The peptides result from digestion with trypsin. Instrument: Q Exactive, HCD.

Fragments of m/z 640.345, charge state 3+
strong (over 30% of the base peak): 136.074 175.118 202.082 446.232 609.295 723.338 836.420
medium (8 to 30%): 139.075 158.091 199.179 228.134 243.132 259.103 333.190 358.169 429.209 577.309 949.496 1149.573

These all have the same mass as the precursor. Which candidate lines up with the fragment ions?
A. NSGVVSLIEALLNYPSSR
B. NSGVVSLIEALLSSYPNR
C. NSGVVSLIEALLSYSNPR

NSGVVSLIEALLNYPSSR, choice A.

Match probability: 0.99
Marked peaks: 136.074 [Y immonium] | 158.091 [y1-NH3] | 175.118 [y1] | 202.082 [b2] | 228.134 [internal LN] | 243.132 [internal IE] | 259.103 [b3] | 358.169 [b4] | 429.209 [y4-NH3] | 446.232 [y4] | 609.295 [y5] | 723.338 [y6] | 836.420 [y7] | 949.496 [y8] | 1149.573 [y10]